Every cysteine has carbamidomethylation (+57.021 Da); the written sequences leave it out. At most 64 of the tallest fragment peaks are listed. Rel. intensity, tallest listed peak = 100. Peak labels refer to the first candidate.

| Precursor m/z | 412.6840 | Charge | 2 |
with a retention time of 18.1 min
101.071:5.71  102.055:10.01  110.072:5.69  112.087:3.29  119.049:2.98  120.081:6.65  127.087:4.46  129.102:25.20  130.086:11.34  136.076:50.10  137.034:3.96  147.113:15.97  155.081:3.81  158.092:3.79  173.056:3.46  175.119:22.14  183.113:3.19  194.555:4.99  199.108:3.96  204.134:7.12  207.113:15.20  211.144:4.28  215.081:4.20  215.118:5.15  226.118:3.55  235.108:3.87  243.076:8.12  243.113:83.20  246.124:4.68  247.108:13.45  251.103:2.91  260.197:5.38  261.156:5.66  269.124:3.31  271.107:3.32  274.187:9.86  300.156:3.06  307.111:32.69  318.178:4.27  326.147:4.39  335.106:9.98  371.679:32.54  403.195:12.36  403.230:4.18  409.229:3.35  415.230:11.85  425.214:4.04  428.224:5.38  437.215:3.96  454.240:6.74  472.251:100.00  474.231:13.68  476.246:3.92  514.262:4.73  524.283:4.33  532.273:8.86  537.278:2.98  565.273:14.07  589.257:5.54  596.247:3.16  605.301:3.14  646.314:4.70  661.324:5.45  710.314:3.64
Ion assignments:
- y1+, 147.11
- y2+, 204.13
- y3+, 261.16
- y4+, 318.18
- y5+, 415.23
- y6+, 472.25
- y1-H2O+, 129.10
- y1-NH3+, 130.09
- b2-H2O+, 335.11
- internal GPGG, 269.12
- Y immonium, 136.08
Sequences that fit:
- (+42.01)-M(+15.99)YGPGGGK (confident, 99%)
Modifications: acetylation on the N-terminus and oxidation on M1
Elemental formula: C35H53N9O12S
Theoretical neutral mass: 823.3534 Da
Share of listed intensity explained: 35%
Backbone bonds with an ion: 6 of 7
Source protein: Pancreatic adenocarcinoma up-regulated factor (ZG16B, Q96DA0)
Protein positions: 19-26
Species: Homo sapiens
Measured neutral mass: 823.353 Da
Order taken from the database: M1-Y2

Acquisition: The sample was prepared from Homo sapiens. The digesting enzyme was trypsin. Fragmentation by HCD.